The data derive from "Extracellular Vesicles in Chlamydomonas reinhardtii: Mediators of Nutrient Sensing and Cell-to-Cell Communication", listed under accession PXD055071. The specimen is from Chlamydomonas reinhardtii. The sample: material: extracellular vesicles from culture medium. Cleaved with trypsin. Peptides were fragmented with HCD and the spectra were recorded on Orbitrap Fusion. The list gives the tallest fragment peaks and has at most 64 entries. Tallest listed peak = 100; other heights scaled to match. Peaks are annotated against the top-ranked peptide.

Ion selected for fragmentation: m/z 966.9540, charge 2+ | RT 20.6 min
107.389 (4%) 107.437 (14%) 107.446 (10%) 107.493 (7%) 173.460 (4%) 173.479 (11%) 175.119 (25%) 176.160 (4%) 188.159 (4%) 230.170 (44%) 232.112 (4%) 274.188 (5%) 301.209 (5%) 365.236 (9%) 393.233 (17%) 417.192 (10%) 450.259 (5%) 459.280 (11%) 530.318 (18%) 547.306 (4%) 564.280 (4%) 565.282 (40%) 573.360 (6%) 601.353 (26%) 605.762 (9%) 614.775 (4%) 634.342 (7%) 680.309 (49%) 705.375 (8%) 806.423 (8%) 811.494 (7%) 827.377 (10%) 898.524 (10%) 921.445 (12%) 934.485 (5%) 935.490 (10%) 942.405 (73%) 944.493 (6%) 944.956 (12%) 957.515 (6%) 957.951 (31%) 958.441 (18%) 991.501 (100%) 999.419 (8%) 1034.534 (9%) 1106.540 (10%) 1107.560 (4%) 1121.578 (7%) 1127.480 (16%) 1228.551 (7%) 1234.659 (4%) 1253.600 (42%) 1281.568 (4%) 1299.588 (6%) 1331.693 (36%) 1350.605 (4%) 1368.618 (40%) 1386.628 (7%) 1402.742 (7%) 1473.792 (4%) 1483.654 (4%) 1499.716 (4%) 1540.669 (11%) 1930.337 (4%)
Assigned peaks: {"175.119": "y1 +R", "274.188": "y2 +V", "547.306": "y4 +LC[+57.0215]", "634.342": "y5 +S", "705.375": "y6 +A", "806.423": "y7 +T", "934.485": "y8 +Q", "991.501": "y9 +G", "1106.540": "y10 +D", "1253.600": "y11 +F", "1368.618": "y12 +D", "1483.654": "y13 +D", "1540.669": "y14 +G", "393.233": "b1 +[+229.1629]-Y", "450.259": "b2 +G", "565.282": "b3 +D", "680.309": "b4 +D", "827.377": "b5 +F", "942.405": "b6 +D", "999.419": "b7 +G", "1127.480": "b8 +Q", "1228.551": "b9 +T", "1299.588": "b10 +A", "1386.628": "b11 +S", "417.192": "y3-NH3", "1350.605": "y12-H2O", "1281.568": "b10-H2O", "365.236": "a1", "957.951": "prec-H2O²⁺", "958.441": "prec-NH3²⁺", "230.170": "whole tag"}
Hits:
- [+229.1629]-YGDDFDGQTASLC[+57.0215]VR (confidence 99%)
Mods: a TMT 6/10/11-plex tag on the N-terminus and carbamidomethylation on C13
Elemental formula: C79[13C]4H126N21[15N]O29S
Calculated mass: 1931.8886 Da
Backbone bonds with an ion: 13 of 14
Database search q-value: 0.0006
Precursor neutral mass: 1931.893 Da